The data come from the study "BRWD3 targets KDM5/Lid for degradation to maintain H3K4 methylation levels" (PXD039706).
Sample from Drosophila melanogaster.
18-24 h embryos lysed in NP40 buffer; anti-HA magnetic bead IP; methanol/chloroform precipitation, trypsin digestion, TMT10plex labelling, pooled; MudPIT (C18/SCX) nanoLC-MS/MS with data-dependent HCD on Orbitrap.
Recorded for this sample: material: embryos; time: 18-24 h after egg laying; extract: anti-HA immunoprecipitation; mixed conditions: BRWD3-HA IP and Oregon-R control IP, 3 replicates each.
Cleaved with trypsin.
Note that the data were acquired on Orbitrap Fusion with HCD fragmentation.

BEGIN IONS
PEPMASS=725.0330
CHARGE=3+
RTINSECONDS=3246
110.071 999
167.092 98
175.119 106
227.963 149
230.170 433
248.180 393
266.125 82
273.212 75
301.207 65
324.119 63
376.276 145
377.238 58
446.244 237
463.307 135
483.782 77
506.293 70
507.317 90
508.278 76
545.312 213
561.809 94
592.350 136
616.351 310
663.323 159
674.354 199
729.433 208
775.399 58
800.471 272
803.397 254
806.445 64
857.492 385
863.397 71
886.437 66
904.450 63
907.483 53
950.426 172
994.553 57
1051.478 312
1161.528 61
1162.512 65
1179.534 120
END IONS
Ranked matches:
- [TMT6plex]-AVSELAGHQTSAESWGTGR	99%
Modifications: a TMT 6/10/11-plex tag on the N-terminus; Share of listed intensity explained: 60%; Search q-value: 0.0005; Observed mass: 2172.077 Da; Residues the ladder does not order: V2-E4, A12-E13, S14-G18
Ions assigned:
mz,ion
110.071,imm(H)
175.119,y1
230.170,tag ion
266.125,int HQ
273.212,a1
301.207,b1
561.809,b9++
616.351,b4
663.323,y6
729.433,b5
800.471,b6
857.492,b7
863.397,y8
950.426,y9
994.553,b8
1051.478,y10
1161.528,y11-H2O
1162.512,y11-NH3
1179.534,y11